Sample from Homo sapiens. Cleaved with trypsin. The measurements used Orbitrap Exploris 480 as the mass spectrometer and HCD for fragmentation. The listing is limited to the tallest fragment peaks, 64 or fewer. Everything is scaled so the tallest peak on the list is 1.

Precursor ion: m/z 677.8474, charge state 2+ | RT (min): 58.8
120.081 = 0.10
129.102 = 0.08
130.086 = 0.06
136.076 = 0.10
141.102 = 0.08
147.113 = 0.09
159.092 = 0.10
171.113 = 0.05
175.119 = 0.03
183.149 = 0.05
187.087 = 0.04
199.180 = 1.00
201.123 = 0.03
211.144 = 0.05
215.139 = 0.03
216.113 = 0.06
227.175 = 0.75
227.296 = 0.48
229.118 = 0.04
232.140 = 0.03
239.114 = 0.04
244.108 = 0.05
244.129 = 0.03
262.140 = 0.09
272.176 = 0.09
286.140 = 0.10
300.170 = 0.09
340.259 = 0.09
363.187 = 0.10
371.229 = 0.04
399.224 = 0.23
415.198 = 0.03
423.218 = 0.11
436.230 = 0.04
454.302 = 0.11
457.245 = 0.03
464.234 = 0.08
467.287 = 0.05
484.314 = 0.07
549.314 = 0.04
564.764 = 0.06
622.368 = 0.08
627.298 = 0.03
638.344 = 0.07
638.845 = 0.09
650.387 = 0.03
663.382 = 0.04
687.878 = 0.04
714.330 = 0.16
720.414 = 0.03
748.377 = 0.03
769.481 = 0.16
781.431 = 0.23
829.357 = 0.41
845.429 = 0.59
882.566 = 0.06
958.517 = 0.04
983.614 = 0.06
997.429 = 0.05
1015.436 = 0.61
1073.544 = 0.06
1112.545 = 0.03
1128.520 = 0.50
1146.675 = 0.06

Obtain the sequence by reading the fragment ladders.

The precursor m/z of 677.8474 at charge 2+ translates to a neutral mass of 1353.680 Da.

y ions: C-terminus first, starting mass water plus a proton (19.018):
y1 147.113: +128.095 = K
y2 262.140: +115.027 = a mass that would fit D
y3 363.187: +101.047 = T
y4 464.234: +101.047 = T
y5 627.298: +163.064 = Y
y6 714.330: +87.032 = S
y7 829.357: +115.027 = D
y8 1015.436: +186.079 = W
y9 1128.520: +113.084 = L/I
Whole peptide (MH+) minus the last y ion: 226.17 = a mass that would fit L/I + L/I

The b series is read from the N-terminus and starts from a proton (1.007):
b2 227.175: +226.168 = a mass that would fit L/I + L/I
b3 340.259: +113.084 = L/I

Putting the steps together: {226.168}LWDSYTT{115.027}K. This is not a full sequence. L is written for L/I.

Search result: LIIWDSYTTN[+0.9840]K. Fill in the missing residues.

The gap of 226.168 is LI, calculated 226.168.
The gap of 115.027 is N[+0.9840], calculated 115.027.
Whole peptide: calculated 1353.682 Da, measured 1353.680.

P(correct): 0.99
Assigned peaks: 129.10: y(1)-H2O, 130.09: y(1)-NH3, 136.08: imm. Y, 147.11: y(1), 159.09: imm. W, 199.18: a(2), 227.18: b(2), 244.13: y(2)-H2O, 262.14: y(2), 272.18: int. IW-CO, 300.17: int. IW, 340.26: b(3), 363.19: y(3), 415.20: int. IWD, 464.23: y(4), 564.76: y(9)^2+, 627.30: y(5), 714.33: y(6), 829.36: y(7), 997.43: y(8)-H2O, 1015.44: y(8), 1128.52: y(9)